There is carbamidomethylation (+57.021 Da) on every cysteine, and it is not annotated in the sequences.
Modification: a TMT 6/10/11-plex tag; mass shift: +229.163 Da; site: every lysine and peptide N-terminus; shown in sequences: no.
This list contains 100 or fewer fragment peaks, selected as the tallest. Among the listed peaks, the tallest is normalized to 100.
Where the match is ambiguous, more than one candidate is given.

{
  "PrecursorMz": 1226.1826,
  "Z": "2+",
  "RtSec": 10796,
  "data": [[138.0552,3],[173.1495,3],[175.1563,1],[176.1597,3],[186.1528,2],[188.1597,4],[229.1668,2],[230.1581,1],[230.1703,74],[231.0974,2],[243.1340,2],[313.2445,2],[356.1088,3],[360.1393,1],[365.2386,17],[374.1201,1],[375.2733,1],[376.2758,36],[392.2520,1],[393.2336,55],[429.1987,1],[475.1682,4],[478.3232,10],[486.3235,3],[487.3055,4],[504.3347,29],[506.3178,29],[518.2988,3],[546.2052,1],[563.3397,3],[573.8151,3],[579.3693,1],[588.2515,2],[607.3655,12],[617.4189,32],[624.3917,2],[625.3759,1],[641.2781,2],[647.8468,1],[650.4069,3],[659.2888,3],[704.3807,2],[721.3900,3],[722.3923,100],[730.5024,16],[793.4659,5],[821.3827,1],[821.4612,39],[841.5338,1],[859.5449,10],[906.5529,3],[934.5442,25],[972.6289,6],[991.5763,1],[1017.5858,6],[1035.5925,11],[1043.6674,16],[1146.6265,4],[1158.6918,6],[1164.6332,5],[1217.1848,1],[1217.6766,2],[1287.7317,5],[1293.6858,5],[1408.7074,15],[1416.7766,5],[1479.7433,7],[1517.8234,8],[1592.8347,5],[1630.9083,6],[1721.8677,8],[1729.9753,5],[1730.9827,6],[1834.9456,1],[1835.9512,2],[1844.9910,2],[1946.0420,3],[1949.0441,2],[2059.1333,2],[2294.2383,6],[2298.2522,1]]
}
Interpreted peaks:
ion	m/z
y1 +K	376.28
y2 +Q	504.33
y3 +L	617.42
y4 +I	730.50
y5 +E	859.54
y6 +L	972.63
y7 +A	1043.67
y8 +D	1158.69
y9 +E	1287.73
y10 +E	1416.78
y11 +T	1517.82
y12 +L	1630.91
y13 +V	1729.98
y14 +D	1844.99
y15 +T	1946.04
y16 +I	2059.13
b1 +Y	393.23
b2 +I	506.32
b3 +T	607.37
b4 +D	722.39
b5 +V	821.46
b6 +L	934.54
b7 +T	1035.59
b8 +E	1164.63
b9 +E	1293.69
b10 +D	1408.71
b11 +A	1479.74
b12 +L	1592.83
b13 +E	1721.87
b14 +I	1834.95
y2-H2O	486.32
y2-NH3	487.31
y5-H2O	841.53
b4-H2O	704.38
b7-H2O	1017.59
b8-H2O	1146.63
a1	365.24
a2	478.32
a3	579.37
a5	793.47
a6	906.55
p-H2O^2	1217.18
p-NH3^2	1217.68
internal TE	231.10
internal LE	243.13
internal EED-H2O	356.11
internal TEE	360.14
internal EED	374.12
internal EDAL	429.20
internal TEED	475.17
whole tag	230.17
y13 M+1	1730.98
b14 M+1	1835.95
Assignment: YITDVLTEEDALEILQK (prob. 0.99)
Modifications: only the fixed ones; Molecular formula: C105[13C]8H185N21[15N]2O36; Theoretical neutral mass: 2450.3562 Da; Precursor error: -2.3 ppm; Explained intensity: 91%; Backbone bonds with an ion: 16 of 16; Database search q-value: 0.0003; From protein: Mitochondrial enolase superfamily member 1 (ENOSF1, Q7L5Y1); Residues: 154-170; Order not fixed by the main ion series: none

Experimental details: The sample was obtained from Homo sapiens. Experimental condition: material: lung tissue; clinical group: never-smoker lung adenocarcinoma without EGFR or ALK alteration; extract: tryptic peptides, high-pH reversed-phase fraction, global proteome; fraction: 14. Protease: trypsin. Instrument: Q Exactive, HCD.